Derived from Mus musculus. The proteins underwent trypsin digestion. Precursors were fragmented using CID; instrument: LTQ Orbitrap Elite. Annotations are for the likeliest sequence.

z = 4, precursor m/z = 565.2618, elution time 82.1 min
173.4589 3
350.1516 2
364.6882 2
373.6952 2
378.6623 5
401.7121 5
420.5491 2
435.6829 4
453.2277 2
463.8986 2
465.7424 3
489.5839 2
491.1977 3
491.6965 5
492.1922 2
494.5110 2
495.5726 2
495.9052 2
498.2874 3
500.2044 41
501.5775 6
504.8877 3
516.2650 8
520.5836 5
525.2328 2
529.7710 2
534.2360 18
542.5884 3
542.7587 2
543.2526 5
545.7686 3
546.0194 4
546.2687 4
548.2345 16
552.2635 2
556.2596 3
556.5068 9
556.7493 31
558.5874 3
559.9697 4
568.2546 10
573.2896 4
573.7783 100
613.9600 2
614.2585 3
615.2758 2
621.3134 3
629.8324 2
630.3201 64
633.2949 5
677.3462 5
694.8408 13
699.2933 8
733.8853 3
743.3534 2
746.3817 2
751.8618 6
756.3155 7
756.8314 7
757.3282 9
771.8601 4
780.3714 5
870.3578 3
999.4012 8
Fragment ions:
401.7121 y6^2
465.7424 y7^2
516.2650 y8^2
573.7783 y9^2
630.3201 y10^2
420.5491 y10^3
694.8408 y11^2
751.8618 y12^2
501.5775 y12^3
780.3714 y13^2
520.5836 y13^3
453.2277 b4
568.2546 b5
699.2933 b6
350.1516 b6^2
756.3155 b7
378.6623 b7^2
870.3578 b8
435.6829 b8^2
999.4012 b9
500.2044 b9^2
556.7493 b10^2
614.2585 b11^2
621.3134 y10-H2O^2
743.3534 y12-NH3^2
771.8601 y13-NH3^2
491.1977 b9-H2O^2
491.6965 b9-NH3^2
548.2345 b10-NH3^2
Candidate: HMALDMGNEIDTQN(+0.98)RQIDR
Estimated confidence: 75%
Not ruled out: HMALDMGNEIDTQNRQ(+0.98)IDR (15%)
Organism: Mus musculus